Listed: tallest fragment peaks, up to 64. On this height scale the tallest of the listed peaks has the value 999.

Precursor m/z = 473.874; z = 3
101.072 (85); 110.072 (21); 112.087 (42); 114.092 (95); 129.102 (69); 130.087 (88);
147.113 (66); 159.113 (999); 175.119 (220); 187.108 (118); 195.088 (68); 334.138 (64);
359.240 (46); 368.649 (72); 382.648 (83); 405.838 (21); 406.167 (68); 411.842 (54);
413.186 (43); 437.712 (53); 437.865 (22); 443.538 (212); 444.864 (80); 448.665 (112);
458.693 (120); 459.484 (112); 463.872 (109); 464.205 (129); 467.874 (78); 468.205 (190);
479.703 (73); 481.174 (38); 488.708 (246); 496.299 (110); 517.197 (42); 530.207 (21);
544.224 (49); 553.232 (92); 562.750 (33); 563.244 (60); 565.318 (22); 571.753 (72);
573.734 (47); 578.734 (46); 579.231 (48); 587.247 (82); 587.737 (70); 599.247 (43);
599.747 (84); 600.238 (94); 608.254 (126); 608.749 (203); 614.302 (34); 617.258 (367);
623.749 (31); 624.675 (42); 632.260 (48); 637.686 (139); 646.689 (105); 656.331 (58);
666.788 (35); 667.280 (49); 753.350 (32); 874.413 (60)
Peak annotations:
y(1) 175.12
y(3) 359.24
y(4) 496.30
y(5) 656.33
y(9)^2+ 553.23
y(10)^2+ 617.26
y(10)^3+ 411.84
y(11)^2+ 666.79
y(11)^3+ 444.86
b(2) 187.11
b(10)^2+ 587.74
y(6)-17 753.35
y(9)-18^2+ 544.22
y(10)-18^2+ 608.25
y(10)-17^2+ 608.75
b(10)-18^2+ 578.73
a(2) 159.11
parent-18^3+ 467.87
parent-17^3+ 468.21
Imm-Q 101.07
Imm-H 110.07
Imm-R-17 112.09
b(10)-18^2+ 13C 579.23
Candidate sequences: {"SVQEPANC(+57.02)HLAR + a calcium ion in place of two protons (+37.947 Da) (site open)": 0.90}

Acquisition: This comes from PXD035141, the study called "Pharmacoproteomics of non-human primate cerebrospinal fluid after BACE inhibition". Sample source (organism): Macaca mulatta. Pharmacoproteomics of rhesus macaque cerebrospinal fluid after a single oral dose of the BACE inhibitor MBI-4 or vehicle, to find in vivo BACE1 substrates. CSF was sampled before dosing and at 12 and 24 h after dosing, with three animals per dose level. Experimental condition: material: cerebrospinal fluid. Protein digestion was performed with trypsin. Instrument: Q Exactive, HCD.